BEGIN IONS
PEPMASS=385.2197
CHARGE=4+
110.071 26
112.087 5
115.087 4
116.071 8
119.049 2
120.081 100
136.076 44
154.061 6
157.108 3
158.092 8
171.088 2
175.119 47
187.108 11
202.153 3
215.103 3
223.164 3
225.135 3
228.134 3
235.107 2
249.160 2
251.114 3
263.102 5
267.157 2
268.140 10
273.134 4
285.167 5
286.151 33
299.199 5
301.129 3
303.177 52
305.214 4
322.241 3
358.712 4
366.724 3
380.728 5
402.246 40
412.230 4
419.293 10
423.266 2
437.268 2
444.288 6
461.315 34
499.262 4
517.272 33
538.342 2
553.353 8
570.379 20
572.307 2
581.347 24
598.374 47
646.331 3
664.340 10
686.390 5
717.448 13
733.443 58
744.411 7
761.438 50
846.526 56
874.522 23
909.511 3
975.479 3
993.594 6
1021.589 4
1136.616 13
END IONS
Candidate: [TMTpro]-RHYLFDVQR 99%
Modifications: a TMTpro tag on the N-terminus | Chemical formula: C64[13C]7H109N19[15N]2O17 | Monoisotopic mass: 1536.8486 Da | Precursor error: +0.7 ppm | Explained intensity: 86% | Bond coverage: 8 of 8 | Order taken from the database: none
Fragment annotation:
120.081 → Imm-F
733.443 → a3
846.526 → a4
303.177 → y2
761.438 → b3
175.119 → y1
598.374 → b2
136.076 → Imm-Y
402.246 → y3
461.315 → b1
286.151 → y2-17
517.272 → y4
110.071 → Imm-H
581.347 → b2-17
874.522 → b4
570.379 → a2
1136.616 → b6
187.108 → DV-28 internal
664.340 → y5
158.092 → y1-17
744.411 → b3-17
993.594 → a5
112.087 → Imm-R-17
263.102 → FD internal
285.167 → y2-18
273.134 → HY-28 internal
305.214 → tag ion
1021.589 → b5
499.262 → y4-18
301.129 → HY internal
157.108 → y1-18
228.134 → VQ internal
215.103 → DV internal
646.331 → y5-18
235.107 → FD-28 internal

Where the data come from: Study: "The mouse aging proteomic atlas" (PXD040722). The specimen is from Mus musculus. Proteins were proteolysed with trypsin. Data acquired on Orbitrap Fusion Lumos.